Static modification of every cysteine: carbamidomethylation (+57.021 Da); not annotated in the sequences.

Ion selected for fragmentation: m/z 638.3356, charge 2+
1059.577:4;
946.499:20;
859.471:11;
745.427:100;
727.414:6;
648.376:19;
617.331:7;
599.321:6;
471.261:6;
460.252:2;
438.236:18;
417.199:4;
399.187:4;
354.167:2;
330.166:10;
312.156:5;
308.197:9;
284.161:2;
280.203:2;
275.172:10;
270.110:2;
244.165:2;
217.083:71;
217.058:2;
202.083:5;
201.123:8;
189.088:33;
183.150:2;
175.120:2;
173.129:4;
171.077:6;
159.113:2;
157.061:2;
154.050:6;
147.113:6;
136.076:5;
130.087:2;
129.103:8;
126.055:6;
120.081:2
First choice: SEISNPPIYGAK - firm, 99%
PTMs: none
Molecular formula: C57H90N14O19
Monoisotopic mass: 1274.6507 Da
Precursor error: +4.7 ppm
Intensity explained: 86%
Bond coverage: 8 of 11
Protein: Aspartate aminotransferase (SMACR_01203, A0A8S8ZXZ0)
Protein's organism: Sordaria macrospora
Measured neutral mass: 1274.657 Da
Order taken from the database: S1-E2, P7-I8, G10-A11
Interpreted peaks: y1-H2O = 129.10, y1-NH3 = 130.09, Imm-Y = 136.08, y1 = 147.11, a2 = 189.09, y2-NH3 = 201.12, int SN = 202.08, b2 = 217.08, y3 = 275.17, int PPI = 308.20, b3-H2O = 312.16, b3 = 330.17, b4-H2O = 399.19, b4 = 417.20, y4 = 438.24, int PPIY = 471.26, int PPIYGA = 599.32, y6 = 648.38, y7 = 745.43, y8 = 859.47, y9 = 946.50, y10 = 1059.58

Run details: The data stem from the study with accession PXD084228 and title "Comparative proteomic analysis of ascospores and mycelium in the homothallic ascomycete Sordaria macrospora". Material from Sordaria macrospora was analysed. Proteolysis was carried out with trypsin. Precursors were fragmented using HCD; instrument: Q Exactive HF.